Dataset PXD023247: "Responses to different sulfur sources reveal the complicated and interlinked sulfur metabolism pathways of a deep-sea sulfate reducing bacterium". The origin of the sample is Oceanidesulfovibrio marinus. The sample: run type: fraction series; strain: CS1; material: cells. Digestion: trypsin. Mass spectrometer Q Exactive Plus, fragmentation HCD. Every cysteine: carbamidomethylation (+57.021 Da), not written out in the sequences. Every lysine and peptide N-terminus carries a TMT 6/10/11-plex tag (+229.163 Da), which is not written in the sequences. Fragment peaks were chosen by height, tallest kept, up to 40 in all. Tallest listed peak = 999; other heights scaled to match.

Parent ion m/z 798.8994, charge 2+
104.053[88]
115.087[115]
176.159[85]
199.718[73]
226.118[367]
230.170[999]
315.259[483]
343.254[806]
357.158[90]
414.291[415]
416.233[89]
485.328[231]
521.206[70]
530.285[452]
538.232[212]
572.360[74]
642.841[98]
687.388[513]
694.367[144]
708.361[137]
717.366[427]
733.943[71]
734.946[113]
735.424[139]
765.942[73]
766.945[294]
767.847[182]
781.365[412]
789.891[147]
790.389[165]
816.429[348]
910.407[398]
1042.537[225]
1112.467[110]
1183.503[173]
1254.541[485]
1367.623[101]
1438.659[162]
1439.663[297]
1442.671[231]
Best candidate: IAASDESRPQMY - firm
Mods: only the fixed ones | Elemental formula: C65[13C]4H110N17[15N]O23S | Calculated mass: 1595.7816 Da | Precursor mass error: +1.6 ppm | Protein match: Ancillary SecYEG translocon subunit (DQK91_13370, A0A6P1ZG37) | Neutral mass: 1595.784 Da | Termini: one end was not made by the enzyme | Residues whose order the peaks leave open: S7-R8, P9-Q10
Peak annotations:
104.053[88] immonium M
115.087[115] none
176.159[85] none
199.718[73] none
226.118[367] internal PQ
230.170[999] intact tag
315.259[483] a1
343.254[806] b1
357.158[90] internal PQM
414.291[415] b2
416.233[89] none
485.328[231] b3
521.206[70] y4-NH3
530.285[452] b8^2+
538.232[212] y4
572.360[74] b4
642.841[98] b10^2+
687.388[513] b5
694.367[144] none
708.361[137] b11^2+
717.366[427] none
733.943[71] none
734.946[113] none
735.424[139] none
765.942[73] none
766.945[294] none
767.847[182] none
781.365[412] y6
789.891[147] precursor-H2O^2+
790.389[165] precursor-NH3^2+
816.429[348] b6
910.407[398] y7
1042.537[225] b8-NH3
1112.467[110] y9
1183.503[173] y10
1254.541[485] y11
1367.623[101] none
1438.659[162] none
1439.663[297] none
1442.671[231] none